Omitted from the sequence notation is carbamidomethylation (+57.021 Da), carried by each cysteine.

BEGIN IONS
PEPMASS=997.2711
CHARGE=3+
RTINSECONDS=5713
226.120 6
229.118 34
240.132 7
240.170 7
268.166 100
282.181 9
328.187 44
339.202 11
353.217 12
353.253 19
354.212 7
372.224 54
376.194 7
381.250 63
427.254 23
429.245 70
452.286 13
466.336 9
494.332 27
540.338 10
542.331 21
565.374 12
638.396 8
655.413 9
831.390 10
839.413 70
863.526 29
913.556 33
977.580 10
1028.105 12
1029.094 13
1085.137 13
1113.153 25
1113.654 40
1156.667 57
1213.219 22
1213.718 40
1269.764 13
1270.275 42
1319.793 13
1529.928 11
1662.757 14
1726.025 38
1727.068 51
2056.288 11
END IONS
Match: LAPAVLLSGLTEVPVPTRFLFLLLGPAGK, very strong
PTMs: none; Monoisotopic mass: 2988.7780 Da; Precursor error: +4.5 ppm; Cleavages seen: 14 of 28; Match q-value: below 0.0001; Source protein: Sodium bicarbonate cotransporter 3 (Slc4a7, Q8BTY2); Organism: Mus musculus; Observed mass: 2988.791 Da; Order taken from the database: L1-P3, G9-L10, E12-V13, P14-V15, P16-L22, P26-K29
Peak annotations: y4+ (372.224) | y5+ (429.245) | y6+ (542.331) | y7+ (655.413) | y14+ (1529.928) | y16+ (1726.025) | y16++ (863.526) | y18++ (977.580) | y19++ (1028.105) | y21++ (1113.153) | y22++ (1156.667) | y23++ (1213.219) | y24++ (1269.764) | b3+ (282.181) | b4+ (353.217) | b5+ (452.286) | b6+ (565.374) | y4-H2O+ (354.212) | y7-NH3+ (638.396) | int(GPA) (226.120) | int(APA) (240.132) | int(PAV) (268.166) | int(APAV) (339.202) | int(PAVL) (381.250) | int(PAVLL) (494.332) | y21++ isotope (1113.654) | y23++ isotope (1213.718)

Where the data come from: The sample was obtained from Mus musculus. Experimental condition: strain: GAN-KP gastric cancer cells; material: extracellular vesicles from conditioned medium. Digest: trypsin. These spectra were measured on Q Exactive.